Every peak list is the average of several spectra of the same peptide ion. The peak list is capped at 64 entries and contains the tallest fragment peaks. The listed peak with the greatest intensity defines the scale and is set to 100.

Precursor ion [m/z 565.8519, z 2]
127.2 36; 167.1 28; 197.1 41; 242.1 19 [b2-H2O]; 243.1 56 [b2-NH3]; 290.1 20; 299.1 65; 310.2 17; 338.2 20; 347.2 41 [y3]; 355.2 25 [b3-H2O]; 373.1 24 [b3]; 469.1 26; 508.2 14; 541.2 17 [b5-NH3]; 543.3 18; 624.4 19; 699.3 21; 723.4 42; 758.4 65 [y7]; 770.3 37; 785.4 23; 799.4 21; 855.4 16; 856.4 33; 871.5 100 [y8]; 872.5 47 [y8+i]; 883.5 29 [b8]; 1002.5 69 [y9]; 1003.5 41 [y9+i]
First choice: KMLGQILVTK
Confidence in the match: 99%
Modifications: none; Elemental formula: C51H95N13O13S; Calculated mass: 1129.6893 Da; Backbone bonds with an ion: 5 of 9

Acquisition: This one is from Zea mays. Spectra were acquired by HCD fragmentation. The fragment scans are low resolution (about ±0.5 m/z).